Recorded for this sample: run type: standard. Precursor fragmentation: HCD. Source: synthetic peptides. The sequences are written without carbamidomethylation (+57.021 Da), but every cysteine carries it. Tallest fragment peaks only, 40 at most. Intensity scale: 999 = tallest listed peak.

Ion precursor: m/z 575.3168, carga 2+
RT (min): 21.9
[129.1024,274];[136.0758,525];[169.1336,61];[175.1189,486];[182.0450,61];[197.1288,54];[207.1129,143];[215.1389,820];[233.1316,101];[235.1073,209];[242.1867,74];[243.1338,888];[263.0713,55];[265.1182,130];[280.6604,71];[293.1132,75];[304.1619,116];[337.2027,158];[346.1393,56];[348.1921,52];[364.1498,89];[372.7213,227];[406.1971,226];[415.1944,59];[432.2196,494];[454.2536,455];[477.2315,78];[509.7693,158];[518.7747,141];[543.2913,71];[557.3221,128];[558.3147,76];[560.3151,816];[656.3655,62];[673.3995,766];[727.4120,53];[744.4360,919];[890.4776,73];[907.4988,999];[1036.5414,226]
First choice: LEYALKQER, firm, 99%
Modified residues: none; Elemental formula: C51H84N14O16; Monoisotopic mass: 1148.6190 Da; Intensity explained: 92%; Bonds covered: 8 of 8; Order not shown by the fragments: none
Marked peaks: 175.1189 (y1 +R), 304.1619 (y2 +E), 432.2196 (y3 +Q), 560.3151 (y4 +K), 280.6604 (y4++), 673.3995 (y5 +L), 337.2027 (y5++), 744.4360 (y6 +A), 372.7213 (y6++), 907.4988 (y7 +Y), 454.2536 (y7++), 1036.5414 (y8 +E), 518.7747 (y8++), 243.1338 (b2 +LE), 406.1971 (b3 +Y), 477.2315 (b4 +A), 415.1944 (y3-NH3), 543.2913 (y4-NH3), 727.4120 (y6-NH3), 890.4776 (y7-NH3), 509.7693 (y8-H2O++), 215.1389 (a2), 207.1129 (int(YA-CO)), 235.1073 (int(YA)), 242.1867 (int(LK)), 265.1182 (int(EY-CO)), 293.1132 (int(EY)), 346.1393 (int(EYA-H2O)), 348.1921 (int(YAL)), 364.1498 (int(EYA)), 136.0758 (imm Y)